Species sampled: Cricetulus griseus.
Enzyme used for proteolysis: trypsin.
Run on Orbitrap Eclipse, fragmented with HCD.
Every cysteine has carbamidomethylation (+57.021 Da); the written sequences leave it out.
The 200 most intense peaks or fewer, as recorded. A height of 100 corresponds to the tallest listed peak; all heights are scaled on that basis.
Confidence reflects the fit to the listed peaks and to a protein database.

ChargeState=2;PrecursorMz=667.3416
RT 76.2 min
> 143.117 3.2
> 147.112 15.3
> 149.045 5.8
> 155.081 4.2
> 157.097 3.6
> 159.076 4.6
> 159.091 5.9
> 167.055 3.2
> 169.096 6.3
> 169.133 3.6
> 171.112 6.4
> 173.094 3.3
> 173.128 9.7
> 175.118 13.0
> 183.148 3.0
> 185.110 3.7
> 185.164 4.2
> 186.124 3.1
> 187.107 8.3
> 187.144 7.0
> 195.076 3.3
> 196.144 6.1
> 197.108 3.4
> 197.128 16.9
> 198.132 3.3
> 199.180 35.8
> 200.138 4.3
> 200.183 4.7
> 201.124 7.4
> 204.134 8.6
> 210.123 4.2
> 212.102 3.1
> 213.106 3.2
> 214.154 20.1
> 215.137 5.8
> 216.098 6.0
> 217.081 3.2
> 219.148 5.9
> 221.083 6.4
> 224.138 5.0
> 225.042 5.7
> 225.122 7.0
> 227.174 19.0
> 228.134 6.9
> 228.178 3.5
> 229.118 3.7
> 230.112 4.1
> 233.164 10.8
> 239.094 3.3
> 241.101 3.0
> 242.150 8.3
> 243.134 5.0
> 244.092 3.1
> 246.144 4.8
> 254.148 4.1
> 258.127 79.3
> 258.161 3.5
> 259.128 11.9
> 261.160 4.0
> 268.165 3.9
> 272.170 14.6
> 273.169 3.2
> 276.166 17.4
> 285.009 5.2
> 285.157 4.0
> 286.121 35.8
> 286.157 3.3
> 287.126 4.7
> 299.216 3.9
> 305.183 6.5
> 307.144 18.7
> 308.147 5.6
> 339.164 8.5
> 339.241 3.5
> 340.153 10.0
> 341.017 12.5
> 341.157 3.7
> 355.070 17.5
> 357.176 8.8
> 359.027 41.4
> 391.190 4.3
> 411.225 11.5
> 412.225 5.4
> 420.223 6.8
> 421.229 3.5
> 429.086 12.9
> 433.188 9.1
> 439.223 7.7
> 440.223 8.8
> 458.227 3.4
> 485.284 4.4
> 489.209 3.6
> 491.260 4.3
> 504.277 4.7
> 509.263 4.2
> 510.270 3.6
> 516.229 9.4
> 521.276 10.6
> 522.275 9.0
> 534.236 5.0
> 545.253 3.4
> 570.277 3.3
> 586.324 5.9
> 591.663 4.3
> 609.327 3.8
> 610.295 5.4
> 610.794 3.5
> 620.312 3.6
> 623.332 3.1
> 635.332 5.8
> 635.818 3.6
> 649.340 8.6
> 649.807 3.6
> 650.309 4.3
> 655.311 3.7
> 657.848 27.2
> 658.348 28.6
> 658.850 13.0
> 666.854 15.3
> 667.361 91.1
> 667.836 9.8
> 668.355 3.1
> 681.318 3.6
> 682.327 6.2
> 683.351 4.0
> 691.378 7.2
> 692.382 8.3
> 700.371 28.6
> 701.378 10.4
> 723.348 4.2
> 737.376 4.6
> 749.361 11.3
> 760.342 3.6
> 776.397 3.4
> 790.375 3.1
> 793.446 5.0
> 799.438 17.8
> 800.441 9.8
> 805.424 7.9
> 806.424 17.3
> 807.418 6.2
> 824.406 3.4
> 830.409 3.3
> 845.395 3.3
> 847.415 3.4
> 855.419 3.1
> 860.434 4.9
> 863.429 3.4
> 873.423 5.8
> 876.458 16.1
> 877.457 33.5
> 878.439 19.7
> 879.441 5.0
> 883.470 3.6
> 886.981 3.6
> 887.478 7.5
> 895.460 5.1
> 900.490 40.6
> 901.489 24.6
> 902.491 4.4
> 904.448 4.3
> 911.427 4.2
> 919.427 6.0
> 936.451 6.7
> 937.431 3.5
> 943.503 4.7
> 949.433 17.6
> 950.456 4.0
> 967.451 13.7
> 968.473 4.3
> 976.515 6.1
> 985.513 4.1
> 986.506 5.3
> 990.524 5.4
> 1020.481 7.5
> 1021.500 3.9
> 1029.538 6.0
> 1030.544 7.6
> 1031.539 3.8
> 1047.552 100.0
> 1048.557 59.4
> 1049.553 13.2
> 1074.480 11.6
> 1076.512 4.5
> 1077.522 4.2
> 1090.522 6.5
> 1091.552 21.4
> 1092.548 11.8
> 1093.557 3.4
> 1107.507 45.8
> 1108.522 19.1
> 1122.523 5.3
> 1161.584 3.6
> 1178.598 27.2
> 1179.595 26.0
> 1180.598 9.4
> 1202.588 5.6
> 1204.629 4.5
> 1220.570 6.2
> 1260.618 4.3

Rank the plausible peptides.
1) ILSAAENMLDTR (prob. 99%)

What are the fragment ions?
m/z 175.118: y1
m/z 199.180: a2
m/z 200.183: a2 isotope
m/z 227.174: b2
m/z 228.178: b2 isotope
m/z 276.166: y2
m/z 391.190: y3
m/z 504.277: y4
m/z 545.253: y10-H2O²⁺
m/z 749.361: y6
m/z 830.409: b8
m/z 943.503: b9
m/z 949.433: y8
m/z 1020.481: y9
m/z 1107.507: y10
m/z 1202.588: y11-H2O

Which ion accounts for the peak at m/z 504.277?
The signal at m/z 504.277 corresponds to y4, namely the last 4 residues (LDTR), charge 1+.

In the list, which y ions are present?
y1, y2, y3, y4, y6, y8, y9 and y10.

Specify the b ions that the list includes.
b2, b8 and b9.